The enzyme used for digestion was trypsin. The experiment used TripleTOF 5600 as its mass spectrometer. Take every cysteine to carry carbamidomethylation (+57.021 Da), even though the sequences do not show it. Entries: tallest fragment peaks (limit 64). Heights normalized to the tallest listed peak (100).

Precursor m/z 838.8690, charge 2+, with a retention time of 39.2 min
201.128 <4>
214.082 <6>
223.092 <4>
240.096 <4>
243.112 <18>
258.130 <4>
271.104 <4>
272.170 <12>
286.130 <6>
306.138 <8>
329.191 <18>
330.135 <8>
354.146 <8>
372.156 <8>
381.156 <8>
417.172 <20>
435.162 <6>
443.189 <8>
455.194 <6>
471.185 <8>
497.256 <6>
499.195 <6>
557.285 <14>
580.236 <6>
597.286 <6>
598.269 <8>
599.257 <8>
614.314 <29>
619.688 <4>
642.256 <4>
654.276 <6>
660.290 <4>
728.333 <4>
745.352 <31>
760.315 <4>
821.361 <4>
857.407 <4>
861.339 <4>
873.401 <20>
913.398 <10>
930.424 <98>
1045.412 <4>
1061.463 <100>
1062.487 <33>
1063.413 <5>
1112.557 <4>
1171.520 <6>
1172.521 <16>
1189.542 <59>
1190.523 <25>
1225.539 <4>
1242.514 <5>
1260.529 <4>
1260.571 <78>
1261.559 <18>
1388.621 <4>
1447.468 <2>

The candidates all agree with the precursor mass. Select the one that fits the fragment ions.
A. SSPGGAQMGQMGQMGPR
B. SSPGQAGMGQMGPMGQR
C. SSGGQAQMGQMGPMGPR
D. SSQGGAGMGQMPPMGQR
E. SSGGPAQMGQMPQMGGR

The answer is C. b and y ions matched to peaks: 2 for A, 0 for B, 13 for C, 4 for D and 1 for E.

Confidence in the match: almost certain
Ions assigned: y2 272.170, y3 329.191, y5 557.285, y6 614.314, y7 745.352, y8 873.401, y9 930.424, y10 1061.463, y11 1189.542, y12 1260.571, y13 1388.621, b5 417.172, b11 1063.413, y6-NH3 597.286, y7-NH3 728.333, y9-NH3 913.398, y11-NH3 1172.521, b3-H2O 214.082, b4-H2O 271.104, b6-NH3 471.185, b7-H2O 598.269, b11-H2O 1045.412